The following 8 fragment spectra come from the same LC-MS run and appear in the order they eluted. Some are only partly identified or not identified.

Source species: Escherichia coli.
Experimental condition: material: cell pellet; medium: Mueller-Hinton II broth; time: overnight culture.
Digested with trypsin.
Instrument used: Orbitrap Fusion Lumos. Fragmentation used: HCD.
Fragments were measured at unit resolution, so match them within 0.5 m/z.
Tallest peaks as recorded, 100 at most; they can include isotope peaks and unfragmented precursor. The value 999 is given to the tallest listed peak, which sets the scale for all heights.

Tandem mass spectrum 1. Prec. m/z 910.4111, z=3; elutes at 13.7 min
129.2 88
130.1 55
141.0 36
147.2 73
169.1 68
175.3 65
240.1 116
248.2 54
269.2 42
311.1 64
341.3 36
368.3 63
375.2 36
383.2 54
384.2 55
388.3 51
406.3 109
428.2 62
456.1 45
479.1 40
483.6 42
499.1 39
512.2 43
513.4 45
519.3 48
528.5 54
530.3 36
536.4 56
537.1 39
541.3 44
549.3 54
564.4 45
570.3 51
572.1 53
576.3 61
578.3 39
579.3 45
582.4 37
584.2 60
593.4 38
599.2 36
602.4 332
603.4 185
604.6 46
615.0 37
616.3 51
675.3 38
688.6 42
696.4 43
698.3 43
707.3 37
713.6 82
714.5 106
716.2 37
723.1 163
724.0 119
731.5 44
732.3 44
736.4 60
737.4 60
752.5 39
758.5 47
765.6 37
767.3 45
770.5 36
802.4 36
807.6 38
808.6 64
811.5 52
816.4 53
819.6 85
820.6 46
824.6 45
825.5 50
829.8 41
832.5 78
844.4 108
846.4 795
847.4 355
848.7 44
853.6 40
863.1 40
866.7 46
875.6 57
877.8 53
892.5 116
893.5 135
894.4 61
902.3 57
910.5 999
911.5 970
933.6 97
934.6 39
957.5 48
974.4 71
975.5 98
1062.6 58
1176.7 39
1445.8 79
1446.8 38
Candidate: GDDNKN(+0.98)SGDAPAAAPGNNETTEPVGTTK
Confidence in the match: fair
Other candidates: GDDN(+0.98)KNSGDAPAAAPGNNETTEPVGTTK (speculative)
Localization is not certain.
Protein match: Intermembrane phospholipid transport system binding protein MlaD (mlaD, P64605)
Location: 156-183
Peak annotations for the first candidate:
mz,ion
129.2,y1-H2O
147.2,y1
175.3,y3++
248.2,y2
384.2,b4-H2O
388.3,y4-H2O
406.3,y4
530.3,b5
602.4,y6
723.1,y14++
731.5,y7
758.5,y15++
832.5,y8
933.6,y9
934.6,y9 13C
957.5,b10-H2O
975.5,b10
1062.6,y10
1176.7,y11

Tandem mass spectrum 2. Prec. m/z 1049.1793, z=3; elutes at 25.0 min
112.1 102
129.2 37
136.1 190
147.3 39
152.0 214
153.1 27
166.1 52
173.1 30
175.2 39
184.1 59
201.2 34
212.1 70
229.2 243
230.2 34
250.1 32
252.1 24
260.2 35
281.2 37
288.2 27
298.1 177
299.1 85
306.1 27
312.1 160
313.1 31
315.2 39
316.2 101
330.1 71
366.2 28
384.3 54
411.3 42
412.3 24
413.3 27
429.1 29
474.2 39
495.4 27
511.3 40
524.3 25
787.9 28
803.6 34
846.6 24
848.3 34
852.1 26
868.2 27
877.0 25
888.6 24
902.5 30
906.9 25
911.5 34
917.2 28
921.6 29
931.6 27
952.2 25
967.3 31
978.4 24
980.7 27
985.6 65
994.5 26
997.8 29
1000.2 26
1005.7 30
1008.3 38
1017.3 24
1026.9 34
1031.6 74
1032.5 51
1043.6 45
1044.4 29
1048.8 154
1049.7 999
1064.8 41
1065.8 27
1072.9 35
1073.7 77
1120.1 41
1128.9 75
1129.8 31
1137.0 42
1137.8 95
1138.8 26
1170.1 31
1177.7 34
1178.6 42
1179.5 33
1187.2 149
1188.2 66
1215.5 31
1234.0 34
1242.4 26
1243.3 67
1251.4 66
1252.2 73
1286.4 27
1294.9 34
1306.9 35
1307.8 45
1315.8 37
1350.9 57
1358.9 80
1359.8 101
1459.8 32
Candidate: NNSLSQEVQNAQHQREELEREN(+0.98)NHLK
Confidence in the match: fair
Other candidates: NNSLSQEVQNAQHQREELERENN(+0.98)HLK (speculative); NNSLSQEVQNAQHQ(+0.98)REELERENNHLK (speculative)
Localization is not certain.
Protein match: Cell division protein ZapB (zapB, P0AF38)
Location: 36-61
Peak annotations for the first candidate:
mz,ion
129.2,y1-H2O
147.3,y1
212.1,b2-NH3
229.2,b2
260.2,y2
288.2,a3
298.1,b3-H2O
316.2,b3
429.1,b4
511.3,y4
848.3,y13++
868.2,b15++
911.5,y7
1073.7,y17++
1137.8,y18++
1187.2,y19++
1315.8,y21++
1358.9,y22++

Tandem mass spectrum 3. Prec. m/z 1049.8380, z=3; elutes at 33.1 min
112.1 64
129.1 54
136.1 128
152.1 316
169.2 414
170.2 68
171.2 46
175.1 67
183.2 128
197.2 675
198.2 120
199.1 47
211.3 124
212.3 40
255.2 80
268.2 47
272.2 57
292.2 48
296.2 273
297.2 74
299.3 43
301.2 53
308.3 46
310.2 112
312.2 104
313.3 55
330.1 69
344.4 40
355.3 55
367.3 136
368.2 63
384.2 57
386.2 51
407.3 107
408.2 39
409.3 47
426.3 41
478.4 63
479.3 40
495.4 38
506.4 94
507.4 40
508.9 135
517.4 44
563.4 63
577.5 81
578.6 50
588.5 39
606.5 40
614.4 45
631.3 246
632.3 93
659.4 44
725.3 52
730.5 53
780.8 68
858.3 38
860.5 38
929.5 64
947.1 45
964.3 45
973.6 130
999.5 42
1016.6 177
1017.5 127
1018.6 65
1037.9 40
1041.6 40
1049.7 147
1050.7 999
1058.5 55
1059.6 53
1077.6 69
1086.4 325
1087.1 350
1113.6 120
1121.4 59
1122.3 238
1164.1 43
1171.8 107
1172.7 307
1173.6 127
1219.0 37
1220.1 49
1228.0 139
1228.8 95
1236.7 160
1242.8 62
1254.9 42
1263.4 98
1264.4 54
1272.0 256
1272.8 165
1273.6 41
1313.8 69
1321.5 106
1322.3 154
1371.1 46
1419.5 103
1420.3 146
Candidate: VPLPVVAQTAPEQQEENNADNRDN(+0.98)GGMPR
Confidence in the match: speculative
Other candidates: VPLPVVAQTAPEQQEEN(+0.98)NADNRDNGGMPR (speculative); VPLPVVAQTAPEQQEENN(+0.98)ADNRDNGGMPR (speculative); VPLPVVAQTAPEQQEENNADN(+0.98)RDNGGMPR (speculative)
Localization is not certain.
Protein match: Ribonuclease E (rne, P21513)
Location: 768-796
Peak annotations for the first candidate:
mz,ion
169.2,a2
175.1,y1
197.2,b2
272.2,y2
292.2,b3-H2O
310.2,b3
386.2,y3-NH3
407.3,b4
408.2,b4 13C
506.4,b5
507.4,b5 13C
517.4,y5
780.8,y14++
973.6,y17++
1037.9,y18++
1077.6,y19-H2O++
1086.4,y19++
1122.3,y20++
1172.7,y21++
1228.0,y22-NH3++ or y22-H2O++
1236.7,y22++
1272.0,y23++
1313.8,b13-NH3
1321.5,y24++
1371.1,y25++
1419.5,y26++

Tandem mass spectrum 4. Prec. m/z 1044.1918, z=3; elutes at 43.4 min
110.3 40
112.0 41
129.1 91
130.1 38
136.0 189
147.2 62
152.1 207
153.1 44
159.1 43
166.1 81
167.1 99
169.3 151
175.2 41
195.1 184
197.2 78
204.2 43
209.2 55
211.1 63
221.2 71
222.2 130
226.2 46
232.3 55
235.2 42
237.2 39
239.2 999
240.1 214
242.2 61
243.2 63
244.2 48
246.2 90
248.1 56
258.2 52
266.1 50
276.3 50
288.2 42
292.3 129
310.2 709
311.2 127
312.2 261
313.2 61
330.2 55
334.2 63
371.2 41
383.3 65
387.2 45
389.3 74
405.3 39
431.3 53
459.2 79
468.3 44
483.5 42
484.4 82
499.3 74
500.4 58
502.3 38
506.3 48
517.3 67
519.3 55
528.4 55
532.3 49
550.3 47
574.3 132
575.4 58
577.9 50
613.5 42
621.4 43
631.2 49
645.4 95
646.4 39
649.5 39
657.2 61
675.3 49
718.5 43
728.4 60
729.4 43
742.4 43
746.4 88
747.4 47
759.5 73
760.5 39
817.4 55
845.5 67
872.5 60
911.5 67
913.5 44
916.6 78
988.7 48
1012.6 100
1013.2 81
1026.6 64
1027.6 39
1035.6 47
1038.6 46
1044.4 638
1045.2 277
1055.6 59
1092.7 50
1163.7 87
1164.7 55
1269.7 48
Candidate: THAPVDFDTAVASTITSHDAGYINKQLEK picked at isotope +1
Confidence in the match: good
Theoretical neutral mass: 3128.5415 Da
Protein match: Formate acetyltransferase 1 (pflB, P09373)
Location: 68-96
Stretches of unproven order: T1-H2, P4-V5, F7-A10, A12-D19, Q26-L27
Peak annotations:
mz,ion
129.1,y1-H2O
136.0,imm. Y
147.2,y1
195.1,y3++ or b4-H2O++
211.1,a2
221.2,b2-H2O
239.2,b2
258.2,y2-H2O
276.3,y2
292.3,b3-H2O
310.2,b3
499.3,y4-H2O
506.3,b5
517.3,y4
621.4,b6
645.4,y5
646.4,y5 13C
759.5,y6
760.5,y6 13C
872.5,y7
988.7,y18++
1035.6,y8
1055.6,b10
1092.7,y9
1163.7,y10
1164.7,y10 13C

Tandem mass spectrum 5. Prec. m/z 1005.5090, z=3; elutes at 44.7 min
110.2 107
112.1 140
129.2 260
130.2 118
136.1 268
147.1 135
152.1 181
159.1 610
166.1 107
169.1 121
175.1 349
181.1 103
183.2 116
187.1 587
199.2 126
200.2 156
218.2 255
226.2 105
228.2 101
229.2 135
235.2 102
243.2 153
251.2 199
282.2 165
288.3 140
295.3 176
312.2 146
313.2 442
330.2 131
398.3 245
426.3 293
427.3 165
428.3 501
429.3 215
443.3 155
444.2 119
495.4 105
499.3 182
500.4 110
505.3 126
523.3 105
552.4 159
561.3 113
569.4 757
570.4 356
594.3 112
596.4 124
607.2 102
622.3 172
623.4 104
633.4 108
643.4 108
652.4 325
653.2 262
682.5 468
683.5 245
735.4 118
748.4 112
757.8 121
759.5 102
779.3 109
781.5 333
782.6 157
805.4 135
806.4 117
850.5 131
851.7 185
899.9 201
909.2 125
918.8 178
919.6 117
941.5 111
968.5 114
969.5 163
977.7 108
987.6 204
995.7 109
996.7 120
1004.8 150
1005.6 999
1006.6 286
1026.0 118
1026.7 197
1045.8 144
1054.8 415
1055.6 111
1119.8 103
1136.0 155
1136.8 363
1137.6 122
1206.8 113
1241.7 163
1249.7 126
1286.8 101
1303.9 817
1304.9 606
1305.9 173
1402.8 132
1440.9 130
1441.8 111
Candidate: SVMPTNLYGPHDNFHPSNSHVIPALLR picked at isotope +1
Confidence in the match: good
Theoretical neutral mass: 3012.5028 Da
Protein match: GDP-L-fucose synthase (fcl, P32055)
Location: 160-186
Stretches of unproven order: S1-V2, M3-T5, N6-Y8, G9-P10, N13-F14, N18-H20, P23-L25
Peak annotations:
mz,ion
110.2,imm. H
136.1,imm. Y
159.1,a2
169.1,b2-H2O
175.1,y1
187.1,b2
288.3,y2
552.4,y5-NH3
569.4,y5
570.4,y5 13C
652.4,y12++ or y17+++
682.5,y6
683.5,y6 13C
781.5,y7
782.6,y7 13C
851.7,y15++
909.2,y16++
977.7,y17++
1054.8,y19++
1119.8,y10
1206.8,y11
1249.7,y22++
1286.8,y12-NH3
1303.9,y12
1304.9,y12 13C
1440.9,y13
1441.8,y13 13C

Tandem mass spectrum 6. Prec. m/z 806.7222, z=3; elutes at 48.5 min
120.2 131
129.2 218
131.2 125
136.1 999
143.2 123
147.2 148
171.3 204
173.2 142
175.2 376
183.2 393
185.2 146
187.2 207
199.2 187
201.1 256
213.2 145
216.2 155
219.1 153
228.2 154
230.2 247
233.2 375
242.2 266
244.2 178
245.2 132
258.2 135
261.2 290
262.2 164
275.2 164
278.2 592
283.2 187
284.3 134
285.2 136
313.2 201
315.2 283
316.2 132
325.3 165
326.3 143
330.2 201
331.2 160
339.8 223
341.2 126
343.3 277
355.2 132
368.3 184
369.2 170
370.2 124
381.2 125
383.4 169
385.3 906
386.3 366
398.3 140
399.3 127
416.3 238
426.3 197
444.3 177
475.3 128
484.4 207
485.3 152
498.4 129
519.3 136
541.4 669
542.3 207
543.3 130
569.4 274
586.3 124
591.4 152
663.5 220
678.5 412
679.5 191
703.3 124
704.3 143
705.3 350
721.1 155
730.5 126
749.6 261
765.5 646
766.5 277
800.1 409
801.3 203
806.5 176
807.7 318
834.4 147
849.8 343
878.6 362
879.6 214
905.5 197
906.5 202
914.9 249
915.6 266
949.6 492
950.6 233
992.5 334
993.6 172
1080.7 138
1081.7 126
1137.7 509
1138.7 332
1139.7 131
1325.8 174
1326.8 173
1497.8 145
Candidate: YNTN(+0.98)GGIVTGDGMGMALSHGVPLR
Confidence in the match: good
Theoretical neutral mass: 2417.1468 Da
Protein match: Fumarate reductase flavoprotein subunit (frdA, P00363)
Location: 202-225
Stretches of unproven order: Y1-N2, T3-I7, G12-M13, P22-L23
Peak annotations:
mz,ion
136.1,imm. Y
175.2,y1
261.2,b2-NH3
278.2,b2
339.8,y6++
368.3,y3-NH3
383.4,y7++
385.3,y3
484.4,y4
541.4,y5
542.3,y5 13C
569.4,y11++
663.5,y13++
678.5,y6
679.5,y6 13C
703.3,b7-H2O
721.1,y14++
749.6,y15++
765.5,y7
766.5,y7 13C
800.1,y16++
849.8,y17++
878.6,y8
879.6,y8 13C
949.6,y9
950.6,y9 13C
1080.7,y10
1137.7,y11
1138.7,y11 13C
1325.8,y13
1326.8,y13 13C
1497.8,y15

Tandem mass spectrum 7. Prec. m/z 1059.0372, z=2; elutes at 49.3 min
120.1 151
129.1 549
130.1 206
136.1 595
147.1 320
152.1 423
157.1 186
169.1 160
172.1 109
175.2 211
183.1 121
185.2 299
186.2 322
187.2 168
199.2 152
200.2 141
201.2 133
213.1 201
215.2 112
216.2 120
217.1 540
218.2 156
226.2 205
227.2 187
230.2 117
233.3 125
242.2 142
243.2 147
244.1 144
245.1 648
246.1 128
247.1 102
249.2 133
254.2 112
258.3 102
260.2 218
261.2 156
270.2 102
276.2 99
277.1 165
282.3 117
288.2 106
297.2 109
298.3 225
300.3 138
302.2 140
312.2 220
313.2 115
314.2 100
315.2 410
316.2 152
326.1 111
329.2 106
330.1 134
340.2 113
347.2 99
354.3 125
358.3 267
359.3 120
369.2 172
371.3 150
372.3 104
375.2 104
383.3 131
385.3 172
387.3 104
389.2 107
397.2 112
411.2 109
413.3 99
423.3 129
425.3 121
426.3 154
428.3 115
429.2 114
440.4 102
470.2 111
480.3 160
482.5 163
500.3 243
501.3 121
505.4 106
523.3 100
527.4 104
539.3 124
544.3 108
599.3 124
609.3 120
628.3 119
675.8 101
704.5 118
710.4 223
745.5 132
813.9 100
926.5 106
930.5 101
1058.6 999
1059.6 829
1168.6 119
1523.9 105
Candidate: MLIFEGKEIETDTEGYLK picked at isotope +1
Confidence in the match: firm
Theoretical neutral mass: 2115.0446 Da
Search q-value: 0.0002
Protein match: Sulfurtransferase TusE (tusE, Q8XD82)
Location: 1-18
Stretches of unproven order: M1-L2, E5-E8, I9-E10, T11-D12
Peak annotations:
mz,ion
120.1,imm. F
129.1,y1-H2O
136.1,imm. Y
147.1,y1
217.1,a2
242.2,y2-H2O
243.2,y2-NH3
245.1,b2
260.2,y2
330.1,a3
340.2,b3-H2O
358.3,b3
423.3,y3
480.3,y4
505.4,b4
609.3,y5
710.4,y6
926.5,y8
930.5,b8-H2O
1168.6,y10

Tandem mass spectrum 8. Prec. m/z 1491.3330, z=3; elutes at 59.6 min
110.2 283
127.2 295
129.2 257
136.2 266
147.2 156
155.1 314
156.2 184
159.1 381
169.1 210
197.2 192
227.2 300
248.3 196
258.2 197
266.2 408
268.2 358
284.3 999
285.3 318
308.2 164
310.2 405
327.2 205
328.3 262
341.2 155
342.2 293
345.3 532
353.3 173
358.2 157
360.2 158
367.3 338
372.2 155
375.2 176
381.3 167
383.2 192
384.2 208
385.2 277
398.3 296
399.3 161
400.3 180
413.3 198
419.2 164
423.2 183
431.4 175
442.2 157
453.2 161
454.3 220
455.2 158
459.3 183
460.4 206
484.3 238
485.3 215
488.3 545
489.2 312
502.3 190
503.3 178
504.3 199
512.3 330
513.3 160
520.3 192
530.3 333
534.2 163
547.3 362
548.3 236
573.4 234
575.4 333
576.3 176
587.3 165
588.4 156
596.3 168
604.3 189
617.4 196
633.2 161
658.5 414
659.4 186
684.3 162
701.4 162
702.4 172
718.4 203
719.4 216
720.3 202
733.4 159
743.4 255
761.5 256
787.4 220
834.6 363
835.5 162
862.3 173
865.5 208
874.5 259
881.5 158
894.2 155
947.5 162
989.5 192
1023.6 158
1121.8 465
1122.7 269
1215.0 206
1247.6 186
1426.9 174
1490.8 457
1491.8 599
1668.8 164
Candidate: GPETYGNC(+57.02)STLQFC(+57.02)DVGGVWPVAIGHPC(+57.02)YGC(+57.02)NEEGIGFHK picked at isotope +2
Confidence in the match: fair
Other candidates: GPETYGNC(+57.02)STLQFC(+57.02)DVGGVWPVAIGHPC(+57.02)YGC(+57.02)N(+0.98)EEGIGFHK picked at isotope +1 (speculative)
Deamidation and a 13C precursor both add about 1 Da.
Protein match: Hydrogenase-2 small chain (hybO, P69743)
Location: 265-304
Peak annotations for the first candidate:
mz,ion
110.2,imm. H
127.2,a2
129.2,y1-H2O
136.2,imm. Y
147.2,y1
155.1,b2
159.1,imm. W
266.2,b3-H2O or y2-H2O
284.3,y2
367.3,b4-H2O
385.2,b4
413.3,y3-H2O
431.4,y3
488.3,y4
520.3,a5
530.3,b5-H2O
587.3,b6-H2O
658.5,y6
659.4,y6 13C
701.4,b7-H2O
702.4,b7-NH3
719.4,b7
787.4,y7
834.6,y14++
862.3,b8-NH3 or y23+++
881.5,y24+++
1023.6,y18++
1121.8,y20++
1247.6,y11